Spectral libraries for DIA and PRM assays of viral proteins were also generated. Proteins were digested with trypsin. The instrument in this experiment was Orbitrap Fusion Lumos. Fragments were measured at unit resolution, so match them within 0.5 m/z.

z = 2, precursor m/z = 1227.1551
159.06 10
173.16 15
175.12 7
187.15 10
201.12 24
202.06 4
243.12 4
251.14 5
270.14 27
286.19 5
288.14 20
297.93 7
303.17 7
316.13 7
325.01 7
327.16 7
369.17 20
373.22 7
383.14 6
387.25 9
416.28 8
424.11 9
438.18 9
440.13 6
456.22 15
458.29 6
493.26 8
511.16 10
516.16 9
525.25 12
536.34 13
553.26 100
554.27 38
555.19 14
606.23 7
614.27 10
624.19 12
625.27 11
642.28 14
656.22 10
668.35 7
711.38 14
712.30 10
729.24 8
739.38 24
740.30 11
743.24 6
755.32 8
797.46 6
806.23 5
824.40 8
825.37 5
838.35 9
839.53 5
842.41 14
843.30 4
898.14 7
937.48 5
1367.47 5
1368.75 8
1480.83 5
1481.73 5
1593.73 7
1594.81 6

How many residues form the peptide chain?
24 amino acid residues.

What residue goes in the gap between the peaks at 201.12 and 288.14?
The two peaks differ by 87.02; this matches serine (S), residue mass 87.03.

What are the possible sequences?
SISVEGSSLLIGASNSLVADHLQR
How sure: firm

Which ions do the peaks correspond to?
173.16: a2; 175.12: y1; 201.12: b2; 270.14: b3-H2O; 286.19: y2-NH3; 288.14: b3; 303.17: y2; 369.17: b4-H2O; 387.25: b4; 416.28: y3; 516.16: b5; 536.34: y4-NH3; 553.26: y4; 554.27: y4 isotope; 642.28: b7-H2O; 656.22: y12 2+; 668.35: y5; 729.24: b8-H2O; 739.38: y6; 740.30: y6 isotope; 797.46: y15 2+; 838.35: y7; 839.53: y7 isotope; 842.41: b9-H2O; 843.30: b9-H2O isotope; 1480.83: y14; 1481.73: y14 isotope; 1593.73: y15; 1594.81: y15 isotope

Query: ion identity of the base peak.
mz=553.26; ion=y4; description=the last 4 residues (HLQR), charge 1+

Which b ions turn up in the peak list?
b2, b3, b4 and b5.